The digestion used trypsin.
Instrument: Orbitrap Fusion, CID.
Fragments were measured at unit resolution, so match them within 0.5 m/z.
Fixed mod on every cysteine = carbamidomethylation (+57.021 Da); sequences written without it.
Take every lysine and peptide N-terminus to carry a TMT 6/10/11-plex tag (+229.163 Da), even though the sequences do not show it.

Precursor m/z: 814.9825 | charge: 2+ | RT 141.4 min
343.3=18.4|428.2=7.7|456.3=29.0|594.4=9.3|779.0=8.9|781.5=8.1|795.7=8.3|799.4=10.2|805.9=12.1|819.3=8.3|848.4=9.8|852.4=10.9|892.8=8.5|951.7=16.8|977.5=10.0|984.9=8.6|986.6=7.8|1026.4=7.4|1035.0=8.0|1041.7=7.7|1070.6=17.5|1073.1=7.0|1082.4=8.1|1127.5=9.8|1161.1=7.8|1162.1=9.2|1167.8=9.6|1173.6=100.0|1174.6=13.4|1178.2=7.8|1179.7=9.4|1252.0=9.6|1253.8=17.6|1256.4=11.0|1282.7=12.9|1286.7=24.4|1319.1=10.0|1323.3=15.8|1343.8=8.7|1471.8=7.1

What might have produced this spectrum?
  LLPVEAVYSVPGR (0.99)

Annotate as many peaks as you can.
m/z 1173.6: y11
m/z 456.3: b2
m/z 1286.7: y12
m/z 343.3: b1
m/z 951.7: b7
m/z 1174.6: y11 isotope
m/z 1282.7: b10-H2O
m/z 805.9: parent-H2O 2+
m/z 852.4: b6
m/z 977.5: y9
m/z 848.4: y8
m/z 781.5: b5
m/z 428.2: y4